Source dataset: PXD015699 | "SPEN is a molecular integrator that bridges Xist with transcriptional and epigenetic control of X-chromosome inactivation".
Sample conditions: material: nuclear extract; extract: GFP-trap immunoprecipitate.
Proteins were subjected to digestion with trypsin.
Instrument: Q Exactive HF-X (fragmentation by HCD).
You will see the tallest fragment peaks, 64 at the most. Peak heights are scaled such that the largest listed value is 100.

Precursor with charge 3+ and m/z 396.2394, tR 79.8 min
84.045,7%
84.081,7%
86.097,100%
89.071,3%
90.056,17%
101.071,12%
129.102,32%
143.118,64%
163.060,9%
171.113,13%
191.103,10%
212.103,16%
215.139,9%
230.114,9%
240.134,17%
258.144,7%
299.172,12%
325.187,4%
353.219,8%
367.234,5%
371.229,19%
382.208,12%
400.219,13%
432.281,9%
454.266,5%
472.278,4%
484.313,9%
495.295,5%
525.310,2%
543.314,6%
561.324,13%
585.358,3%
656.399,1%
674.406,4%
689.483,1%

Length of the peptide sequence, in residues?
A total of 11 residues.

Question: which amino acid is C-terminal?
Alanine, written A.

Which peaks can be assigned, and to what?
y1 +A: 90.056
y2 +T: 191.103
y4 +KL: 432.281
y5 +E: 561.324
y6 +L: 674.406
b2 +GI: 171.113
b3 +Q: 299.172
b4 +T: 400.219
y5-H2O: 543.314
y6-H2O: 656.399
b4-H2O: 382.208
b5-H2O: 495.295
a2: 143.118
internal-QT-H2O: 212.103
internal-TL: 215.139
internal-QT: 230.114
internal-EK-H2O: 240.134
internal-EK: 258.144
internal-LEK-H2O: 353.219
internal-LEK: 371.229
internal-EKLT: 472.278
internal-LLEK: 484.313
E-H2O immonium: 84.045
K-NH3 immonium: 84.081
L/I immonium: 86.097
Q immonium: 101.071

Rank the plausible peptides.
GIQTLLEKLTA
Posterior probability: 99%
Other candidates: -

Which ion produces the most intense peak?
The ion observed at m/z 86.097 is L/I immonium. It represents the immonium ion of leucine or isoleucine.

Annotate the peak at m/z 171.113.
You are looking at b2 at m/z 171.113, which corresponds to the first 2 residues (GI), charge 1+.

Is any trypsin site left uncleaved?
1, located after K8.

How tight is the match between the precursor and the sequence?
m/z (calc) = 396.2396; error = -0.4 ppm.